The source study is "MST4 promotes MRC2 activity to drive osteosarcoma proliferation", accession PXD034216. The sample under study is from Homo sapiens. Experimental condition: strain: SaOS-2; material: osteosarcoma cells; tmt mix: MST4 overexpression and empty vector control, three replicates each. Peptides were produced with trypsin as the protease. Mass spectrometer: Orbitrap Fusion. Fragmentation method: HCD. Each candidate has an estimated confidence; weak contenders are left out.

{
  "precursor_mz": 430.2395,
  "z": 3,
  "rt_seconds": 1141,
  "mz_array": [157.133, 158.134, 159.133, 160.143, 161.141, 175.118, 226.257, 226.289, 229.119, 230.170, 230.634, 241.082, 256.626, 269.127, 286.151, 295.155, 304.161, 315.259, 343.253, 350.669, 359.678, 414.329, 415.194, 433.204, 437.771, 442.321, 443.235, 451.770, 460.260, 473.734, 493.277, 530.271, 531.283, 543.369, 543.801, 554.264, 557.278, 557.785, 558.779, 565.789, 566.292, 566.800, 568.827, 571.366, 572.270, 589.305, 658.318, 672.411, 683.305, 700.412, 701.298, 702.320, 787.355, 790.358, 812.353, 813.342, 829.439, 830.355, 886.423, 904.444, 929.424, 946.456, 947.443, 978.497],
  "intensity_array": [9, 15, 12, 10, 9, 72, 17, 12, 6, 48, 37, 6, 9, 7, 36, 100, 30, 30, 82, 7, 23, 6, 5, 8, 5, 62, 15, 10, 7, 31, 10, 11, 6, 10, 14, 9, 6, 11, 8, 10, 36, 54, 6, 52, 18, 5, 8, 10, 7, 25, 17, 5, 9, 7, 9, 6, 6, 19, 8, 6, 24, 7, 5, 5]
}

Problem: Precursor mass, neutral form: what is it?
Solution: The expression (m/z − 1.00728) × 3 evaluates to 1287.697 Da.

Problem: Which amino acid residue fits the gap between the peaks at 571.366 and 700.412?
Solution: Measured gap 129.046 versus residue mass 129.043: a match to glutamate (E).

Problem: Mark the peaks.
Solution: 175.118: y(1) | 229.119: int. VE | 230.170: whole tag | 230.634: y(3)++ | 286.151: y(2)-H2O | 295.155: y(4)++ | 304.161: y(2) | 315.259: a(1) | 343.253: b(1) | 350.669: y(5)-H2O++ | 359.678: y(5)++ | 414.329: a(2) | 415.194: y(6)-H2O++ | 442.321: b(2) | 443.235: y(3)-NH3 | 460.260: y(3) | 473.734: y(7)++ | 493.277: b(6)++ | 543.369: a(3) | 571.366: b(3) | 589.305: y(4) | 672.411: a(4) | 700.412: b(4) | 830.355: y(6)-NH3 | 929.424: y(7)-NH3 | 946.456: y(7)

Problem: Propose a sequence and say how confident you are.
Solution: (+229.16)-IVEEERER
Posterior probability: 0.99
Close rivals: none

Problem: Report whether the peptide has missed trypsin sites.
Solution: 1, located after R6.

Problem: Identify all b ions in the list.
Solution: b1, b2, b3, b4 and b6.

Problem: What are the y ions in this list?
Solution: y1, y2, y3, y4, y5 and y7.